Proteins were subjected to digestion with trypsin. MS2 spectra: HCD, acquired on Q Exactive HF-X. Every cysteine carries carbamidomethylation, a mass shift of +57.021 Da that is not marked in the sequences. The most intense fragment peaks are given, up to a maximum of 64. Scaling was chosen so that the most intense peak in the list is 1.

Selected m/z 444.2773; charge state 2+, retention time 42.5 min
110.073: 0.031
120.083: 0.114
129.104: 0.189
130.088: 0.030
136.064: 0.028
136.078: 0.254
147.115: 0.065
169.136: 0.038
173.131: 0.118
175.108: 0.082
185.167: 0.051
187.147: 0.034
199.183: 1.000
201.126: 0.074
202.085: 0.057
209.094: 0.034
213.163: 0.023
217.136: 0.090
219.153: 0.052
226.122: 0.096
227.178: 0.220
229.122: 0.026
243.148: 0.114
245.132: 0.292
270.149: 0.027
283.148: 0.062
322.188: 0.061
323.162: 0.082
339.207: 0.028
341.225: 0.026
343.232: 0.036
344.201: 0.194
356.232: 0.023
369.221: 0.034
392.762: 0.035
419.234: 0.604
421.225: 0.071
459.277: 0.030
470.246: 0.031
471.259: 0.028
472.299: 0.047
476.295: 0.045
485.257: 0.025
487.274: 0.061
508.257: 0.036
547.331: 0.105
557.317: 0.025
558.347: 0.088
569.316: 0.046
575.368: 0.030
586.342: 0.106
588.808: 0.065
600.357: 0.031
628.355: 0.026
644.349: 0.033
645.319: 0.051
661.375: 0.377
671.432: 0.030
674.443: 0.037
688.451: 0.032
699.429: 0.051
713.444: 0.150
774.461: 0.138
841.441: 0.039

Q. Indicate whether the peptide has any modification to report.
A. No, there is none to report.

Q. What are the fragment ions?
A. 175.108 (y2 +VG) | 419.234 (y4 +PF) | 547.331 (y5 +K) | 661.375 (y6 +N) | 774.461 (y7 +L) | 227.178 (b2 +LL) | 341.225 (b3 +N) | 713.444 (b6 +KPF) | 644.349 (y6-NH3) | 199.183 (a2) | 217.136 (int PF-CO) | 243.148 (int NK) | 245.132 (int PF) | 344.201 (int PFV) | 356.232 (int LNK) | 472.299 (int KPFV) | 487.274 (int NKPF) | 120.083 (imm(F))

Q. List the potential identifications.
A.
- LLNKPFVG: 98%

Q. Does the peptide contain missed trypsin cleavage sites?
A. No, none.